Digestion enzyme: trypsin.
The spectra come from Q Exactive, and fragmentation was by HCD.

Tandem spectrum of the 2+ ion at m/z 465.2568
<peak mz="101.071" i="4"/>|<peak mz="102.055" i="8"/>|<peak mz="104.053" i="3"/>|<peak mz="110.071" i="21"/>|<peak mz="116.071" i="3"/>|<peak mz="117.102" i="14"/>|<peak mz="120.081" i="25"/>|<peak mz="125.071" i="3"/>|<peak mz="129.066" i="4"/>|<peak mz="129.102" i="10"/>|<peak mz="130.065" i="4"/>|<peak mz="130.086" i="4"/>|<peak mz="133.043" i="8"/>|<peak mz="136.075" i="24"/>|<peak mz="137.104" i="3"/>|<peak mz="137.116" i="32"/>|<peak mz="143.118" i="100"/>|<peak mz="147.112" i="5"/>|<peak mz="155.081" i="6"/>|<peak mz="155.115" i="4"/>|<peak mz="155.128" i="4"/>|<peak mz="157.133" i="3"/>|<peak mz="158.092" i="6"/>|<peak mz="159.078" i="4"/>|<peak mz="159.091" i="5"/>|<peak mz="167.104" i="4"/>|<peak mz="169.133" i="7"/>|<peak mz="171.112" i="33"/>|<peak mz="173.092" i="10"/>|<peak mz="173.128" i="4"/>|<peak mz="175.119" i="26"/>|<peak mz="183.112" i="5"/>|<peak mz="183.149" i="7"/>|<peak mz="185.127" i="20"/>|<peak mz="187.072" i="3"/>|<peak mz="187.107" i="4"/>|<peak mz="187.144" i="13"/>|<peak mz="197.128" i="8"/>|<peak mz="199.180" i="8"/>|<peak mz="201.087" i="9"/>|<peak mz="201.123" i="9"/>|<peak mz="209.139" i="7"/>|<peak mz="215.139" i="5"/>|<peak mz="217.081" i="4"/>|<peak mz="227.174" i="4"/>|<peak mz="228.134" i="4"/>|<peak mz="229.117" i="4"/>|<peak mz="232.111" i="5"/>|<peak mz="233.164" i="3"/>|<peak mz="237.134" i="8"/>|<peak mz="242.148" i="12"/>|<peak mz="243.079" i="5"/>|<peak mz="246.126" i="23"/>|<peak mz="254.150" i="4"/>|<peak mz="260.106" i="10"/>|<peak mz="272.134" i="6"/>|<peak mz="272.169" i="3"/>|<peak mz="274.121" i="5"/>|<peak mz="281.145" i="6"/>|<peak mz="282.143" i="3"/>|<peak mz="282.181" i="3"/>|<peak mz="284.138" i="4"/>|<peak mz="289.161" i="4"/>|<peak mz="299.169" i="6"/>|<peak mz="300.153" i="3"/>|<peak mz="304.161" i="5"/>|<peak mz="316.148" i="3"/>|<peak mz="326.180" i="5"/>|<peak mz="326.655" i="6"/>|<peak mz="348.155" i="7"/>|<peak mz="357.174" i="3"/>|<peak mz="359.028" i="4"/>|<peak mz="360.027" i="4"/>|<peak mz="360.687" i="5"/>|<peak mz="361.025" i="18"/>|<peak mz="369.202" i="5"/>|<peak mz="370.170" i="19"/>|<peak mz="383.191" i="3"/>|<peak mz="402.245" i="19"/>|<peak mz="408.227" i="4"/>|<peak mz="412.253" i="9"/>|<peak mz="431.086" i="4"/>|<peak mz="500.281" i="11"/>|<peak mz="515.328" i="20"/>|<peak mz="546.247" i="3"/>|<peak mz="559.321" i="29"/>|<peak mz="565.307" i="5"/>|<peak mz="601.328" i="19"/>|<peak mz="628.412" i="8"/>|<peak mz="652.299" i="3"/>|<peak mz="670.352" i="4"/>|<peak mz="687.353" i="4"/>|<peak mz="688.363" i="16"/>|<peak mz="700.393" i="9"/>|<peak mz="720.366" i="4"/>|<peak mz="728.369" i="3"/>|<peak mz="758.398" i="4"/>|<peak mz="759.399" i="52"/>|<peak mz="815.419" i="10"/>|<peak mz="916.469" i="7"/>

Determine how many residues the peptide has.
8 amino acid residues.

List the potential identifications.
AVAEFLNR(+10.01)
Probability: 99%
Alternative assignments: none

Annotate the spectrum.
143.118 -> a2, 759.399 -> y6, 171.112 -> b2, 559.321 -> y4, 120.081 -> immonium F, 185.127 -> y1, 688.363 -> y5, 242.148 -> b3, 412.253 -> y3, 102.055 -> immonium E, 348.155 -> internal AEF, 299.169 -> y2, 670.352 -> y5-H2O, 282.143 -> y2-NH3, 300.153 -> internal VAE

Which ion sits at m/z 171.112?
Identity of m/z 171.112: b2 - the first 2 residues (AV), charge 1+.

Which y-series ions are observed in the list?
y1, y2, y3, y4, y5 and y6.

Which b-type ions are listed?
b2 and b3.

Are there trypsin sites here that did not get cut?
None were missed.